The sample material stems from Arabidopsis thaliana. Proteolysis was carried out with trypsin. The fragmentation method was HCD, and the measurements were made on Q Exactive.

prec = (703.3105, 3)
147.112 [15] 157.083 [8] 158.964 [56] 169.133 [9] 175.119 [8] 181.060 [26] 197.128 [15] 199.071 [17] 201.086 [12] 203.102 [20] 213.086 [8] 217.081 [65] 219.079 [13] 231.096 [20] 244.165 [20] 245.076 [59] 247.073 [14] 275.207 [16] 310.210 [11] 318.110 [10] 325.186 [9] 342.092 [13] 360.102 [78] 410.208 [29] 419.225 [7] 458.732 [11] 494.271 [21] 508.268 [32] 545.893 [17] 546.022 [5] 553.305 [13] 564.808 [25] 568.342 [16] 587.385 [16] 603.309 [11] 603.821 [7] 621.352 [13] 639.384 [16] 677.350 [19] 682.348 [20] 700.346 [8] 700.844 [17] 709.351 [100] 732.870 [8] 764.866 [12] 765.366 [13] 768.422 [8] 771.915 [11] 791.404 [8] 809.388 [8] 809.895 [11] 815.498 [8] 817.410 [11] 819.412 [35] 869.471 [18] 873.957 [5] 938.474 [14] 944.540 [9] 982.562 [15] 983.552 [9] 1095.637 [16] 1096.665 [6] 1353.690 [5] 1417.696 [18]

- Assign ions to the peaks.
  y1 147.112
y2 275.207
y5 587.385
y7 815.498
y8 944.540
y10²⁺ 603.309
y12 1417.696
y12²⁺ 709.351
y14²⁺ 809.388
b2 245.076
b3 360.102
y12-CH4SO 1353.690
y12-CH4SO²⁺ 677.350
y12-H2O²⁺ 700.346
y12-NH3²⁺ 700.844
y13-H2O²⁺ 764.866
b3-H2O 342.092
a2 217.081
internal DMA 318.110
y13-H2O²⁺ M+1 765.366
y14²⁺ M+1 809.895

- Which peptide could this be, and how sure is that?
  DEDMAEPDNM(ox)EIDAQIKK (confidence 0.99)

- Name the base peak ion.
  What appears at m/z 709.351 is y12²⁺, namely the last 12 residues (PDNMEIDAQIKK), charge 2+.

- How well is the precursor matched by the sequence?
  The m/z calculates to 703.3101, so the error is +0.5 ppm.